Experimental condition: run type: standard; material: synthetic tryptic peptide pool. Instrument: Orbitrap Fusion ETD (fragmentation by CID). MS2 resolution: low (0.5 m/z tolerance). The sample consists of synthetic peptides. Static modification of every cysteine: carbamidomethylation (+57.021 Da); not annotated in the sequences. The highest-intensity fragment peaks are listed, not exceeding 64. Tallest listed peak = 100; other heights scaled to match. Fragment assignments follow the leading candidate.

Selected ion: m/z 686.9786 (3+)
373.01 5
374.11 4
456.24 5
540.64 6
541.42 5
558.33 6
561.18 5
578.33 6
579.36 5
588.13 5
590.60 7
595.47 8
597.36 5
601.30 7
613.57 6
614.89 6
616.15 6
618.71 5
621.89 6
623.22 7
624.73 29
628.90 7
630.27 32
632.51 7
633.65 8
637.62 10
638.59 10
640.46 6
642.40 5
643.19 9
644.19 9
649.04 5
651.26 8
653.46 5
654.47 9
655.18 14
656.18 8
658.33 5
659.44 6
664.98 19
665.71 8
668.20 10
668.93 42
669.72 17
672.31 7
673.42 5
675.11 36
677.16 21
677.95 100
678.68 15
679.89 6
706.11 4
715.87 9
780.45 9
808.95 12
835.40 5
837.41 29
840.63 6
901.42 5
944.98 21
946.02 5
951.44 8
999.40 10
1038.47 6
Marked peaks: 630.27 (y17^3), 668.20 (y18^3), 715.87 (y12^2), 780.45 (y13^2), 808.95 (y14^2), 837.41 (y15^2 or b16^2), 901.42 (y16^2), 944.98 (y17^2)
Rank 1: GLSQGGETCQQGCPGRNPR
Estimated confidence: 90%
Modifications: only the fixed ones
Calculated mass: 2057.9120 Da
Mass error: +1.0 ppm
Bonds covered: 6 of 18
Residues whose order the peaks leave open: Q4-G5, T8-R19